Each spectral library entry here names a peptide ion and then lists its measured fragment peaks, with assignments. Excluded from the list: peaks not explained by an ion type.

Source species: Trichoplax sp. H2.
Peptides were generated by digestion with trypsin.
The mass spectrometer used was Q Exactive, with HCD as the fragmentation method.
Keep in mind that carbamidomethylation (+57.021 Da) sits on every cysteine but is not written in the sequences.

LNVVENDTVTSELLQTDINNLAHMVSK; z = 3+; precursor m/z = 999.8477
1) 211.106/13 = b2-NH3
2) 214.118/4 = NV internal
3) 228.133/100 = b2
4) 229.117/4 = VE internal
5) 234.144/9 = y2
6) 299.207/4 = a3
7) 313.186/5 = NVV internal
8) 327.201/58 = b3
9) 330.165/2 = SEL internal
10) 333.212/6 = y3
11) 398.274/5 = a4
12) 409.246/3 = b4-NH3
13) 426.270/8 = b4
14) 442.224/2 = NVVE internal
15) 464.252/8 = y4
16) 555.309/4 = b5
17) 601.311/11 = y5
18) 672.344/11 = y6
19) 785.428/3 = y7
20) 899.466/3 = y8
21) 956.981/4 = y17^2
22) 1007.501/8 = y18^2
23) 1013.513/9 = y9
24) 1057.045/3 = y19^2
25) 1057.547/7 = y19^2 iso1
26) 1107.573/7 = y20^2
27) 1126.600/7 = y10
28) 1156.561/3 = y21-NH3^2
29) 1165.079/6 = y21^2
30) 1213.604/3 = y22-NH3^2
31) 1222.112/9 = y22^2
32) 1241.618/8 = y11
33) 1277.624/4 = y23-H2O^2
34) 1286.636/10 = y23^2
35) 1327.658/3 = y24-NH3^2
36) 1336.157/13 = y24^2
37) 1342.667/18 = y12
38) 1385.688/5 = y25^2
39) 1453.705/5 = y13-NH3
40) 1470.739/10 = y13
41) 1583.808/8 = y14
42) 1912.968/4 = y17
43) 2014.024/4 = y18
Certainty: 99%

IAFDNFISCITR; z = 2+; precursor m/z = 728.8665
1) 120.080/100 = F immonium
2) 133.043/7 = C(cam) immonium
3) 157.133/43 = a2
4) 173.127/21 = IS-CO internal
5) 175.118/27 = y1
6) 183.112/15 = IS-H2O internal
7) 185.128/49 = b2
8) 187.143/4 = IT-CO internal
9) 197.128/8 = IT-H2O internal
10) 201.122/17 = IS internal
11) 215.138/7 = IT internal
12) 230.076/4 = DN internal
13) 263.102/13 = FD internal
14) 276.165/16 = y2
15) 377.142/16 = FDN internal
16) 389.248/4 = y3
17) 544.241/13 = b5-NH3
18) 549.281/17 = y4
19) 636.310/72 = y5
20) 663.316/8 = y11-H2O^2
21) 691.310/8 = b6-NH3
22) 749.394/69 = y6
23) 896.461/27 = y7
24) 1010.501/28 = y8
25) 1125.531/38 = y9
26) 1272.594/26 = y10
Certainty: 99%

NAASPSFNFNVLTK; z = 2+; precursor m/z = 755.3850
1) 120.081/63 = F immonium
2) 129.102/46 = y1-H2O
3) 130.086/20 = y1-NH3
4) 147.112/36 = y1
5) 158.092/39 = a2
6) 186.087/100 = b2
7) 240.098/10 = b3-NH3
8) 248.160/11 = y2
9) 257.123/58 = b3
10) 344.156/33 = b4
11) 583.812/19 = y10^2
12) 936.429/18 = b9
13) 1069.554/10 = y9
14) 1166.616/72 = y10
15) 1253.640/28 = y11
Certainty: 99%